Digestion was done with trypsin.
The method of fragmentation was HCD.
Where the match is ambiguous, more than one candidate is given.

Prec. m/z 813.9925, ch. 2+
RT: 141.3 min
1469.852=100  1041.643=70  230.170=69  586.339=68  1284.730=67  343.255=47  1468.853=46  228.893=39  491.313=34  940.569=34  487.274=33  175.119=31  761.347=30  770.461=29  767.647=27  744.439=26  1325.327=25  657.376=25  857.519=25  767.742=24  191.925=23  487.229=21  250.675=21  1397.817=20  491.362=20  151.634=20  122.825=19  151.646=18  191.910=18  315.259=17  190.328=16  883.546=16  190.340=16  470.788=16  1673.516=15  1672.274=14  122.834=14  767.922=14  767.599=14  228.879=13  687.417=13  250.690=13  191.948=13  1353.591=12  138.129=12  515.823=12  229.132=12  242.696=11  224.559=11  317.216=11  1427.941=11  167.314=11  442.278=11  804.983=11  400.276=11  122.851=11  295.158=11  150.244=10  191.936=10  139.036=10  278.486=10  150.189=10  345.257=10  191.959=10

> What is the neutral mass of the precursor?
Taking the proton mass 1.00728 off the m/z and then multiplying by 2 gives 1625.970 Da.

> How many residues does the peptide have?
Residue count: 15.

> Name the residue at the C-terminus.
R (arginine).

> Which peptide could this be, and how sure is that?
(+229.16)-LGAN(+0.98)AILGVSLAAAR
ID confidence: confident, 99%

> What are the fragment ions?
175.119 [y1] | 229.132 [y2-NH3] | 230.170 [tag ion] | 315.259 [a1] | 343.255 [b1] | 400.276 [b2] | 586.339 [b4] | 657.376 [b5] | 687.417 [y7] | 744.439 [y8] | 770.461 [b6] | 804.983 [prec-H2O++] | 857.519 [y9] | 883.546 [b7] | 940.569 [b8] | 1041.643 [y11] | 1284.730 [y14]

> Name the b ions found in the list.
b1, b2, b4, b5, b6, b7 and b8.

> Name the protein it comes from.
Enolase (eno, A0A171JAF8), residues 106 to 120.

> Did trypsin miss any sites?
No.